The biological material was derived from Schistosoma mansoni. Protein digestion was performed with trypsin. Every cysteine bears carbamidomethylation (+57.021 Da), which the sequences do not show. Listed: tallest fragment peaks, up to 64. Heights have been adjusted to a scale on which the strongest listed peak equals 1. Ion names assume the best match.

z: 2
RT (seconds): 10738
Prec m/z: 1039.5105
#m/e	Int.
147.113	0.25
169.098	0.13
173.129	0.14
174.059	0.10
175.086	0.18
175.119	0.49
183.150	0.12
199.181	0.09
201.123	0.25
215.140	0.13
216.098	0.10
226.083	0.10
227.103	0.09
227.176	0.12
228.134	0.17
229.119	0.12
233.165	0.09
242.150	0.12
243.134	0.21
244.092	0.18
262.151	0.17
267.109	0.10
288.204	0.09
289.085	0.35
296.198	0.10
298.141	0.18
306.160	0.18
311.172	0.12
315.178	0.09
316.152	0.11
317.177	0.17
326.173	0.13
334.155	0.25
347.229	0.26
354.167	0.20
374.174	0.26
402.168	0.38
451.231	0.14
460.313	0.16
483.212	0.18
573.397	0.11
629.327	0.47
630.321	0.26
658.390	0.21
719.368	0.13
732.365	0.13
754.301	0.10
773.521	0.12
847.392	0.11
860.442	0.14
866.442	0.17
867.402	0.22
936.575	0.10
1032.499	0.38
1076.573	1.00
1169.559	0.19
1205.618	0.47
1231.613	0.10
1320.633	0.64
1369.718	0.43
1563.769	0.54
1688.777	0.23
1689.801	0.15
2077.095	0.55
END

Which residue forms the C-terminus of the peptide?
R, arginine.

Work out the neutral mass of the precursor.
The expression (m/z − 1.00728) × 2 evaluates to 2077.006 Da.

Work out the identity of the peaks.
174.06  b1
175.12  y1
262.15  y2
289.09  b2
374.17  a3
402.17  b3
719.37  y6
866.44  y7
1076.57  y9
1205.62  y10
1320.63  y11
1563.77  y13

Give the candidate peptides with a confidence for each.
[Acetyl]-MDLLDKDEPIFSIQESR
Confidence: 99%

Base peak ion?
That's y9 at m/z 1076.573, in other words the last 9 residues (PIFSIQESR), charge 1+.